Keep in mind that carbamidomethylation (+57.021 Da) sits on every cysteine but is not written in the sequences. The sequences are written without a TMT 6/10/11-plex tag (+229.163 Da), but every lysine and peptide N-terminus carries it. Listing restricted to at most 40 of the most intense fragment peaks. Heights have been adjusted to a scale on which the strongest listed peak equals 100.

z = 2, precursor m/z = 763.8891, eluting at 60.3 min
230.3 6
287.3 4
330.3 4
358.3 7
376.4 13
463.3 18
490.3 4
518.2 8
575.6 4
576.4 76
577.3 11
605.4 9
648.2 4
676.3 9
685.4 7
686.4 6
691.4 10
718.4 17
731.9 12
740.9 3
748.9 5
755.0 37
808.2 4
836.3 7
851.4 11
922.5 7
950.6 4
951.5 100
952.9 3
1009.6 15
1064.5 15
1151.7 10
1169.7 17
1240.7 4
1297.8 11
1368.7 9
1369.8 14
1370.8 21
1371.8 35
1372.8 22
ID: GACSACDLSK
Probability: 99%
PTMs: only the fixed ones; Calculated mass: 1525.7634 Da; Intensity explained: 65%; Backbone bonds with an ion: 9 of 9; Residues the ladder does not order: none
Peak assignments: 376.4 (y(1)) | 463.3 (y(2)) | 576.4 (y(3)) | 691.4 (y(4)) | 851.4 (y(5)) | 922.5 (y(6)) | 1009.6 (y(7)) | 1169.7 (y(8)) | 1240.7 (y(9)) | 287.3 (b(1)) | 518.2 (b(3)) | 605.4 (b(4)) | 676.3 (b(5)) | 836.3 (b(6)) | 951.5 (b(7)) | 1064.5 (b(8)) | 330.3 (a(2)) | 490.3 (a(3)) | 1151.7 (b(9) or y(8)-H2O) | 755.0 (precursor-H2O 2+)

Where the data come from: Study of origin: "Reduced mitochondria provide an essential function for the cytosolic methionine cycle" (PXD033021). The origin of the sample is Paratrimastix pyriformis. The sample: material: cells; tmt channels: differential centrifugation subcellular fractions (LOPIT). Digested with trypsin. Peptides were fragmented with CID and the spectra were recorded on Orbitrap Fusion. Low-resolution MS/MS; allow 0.5 m/z on fragment masses.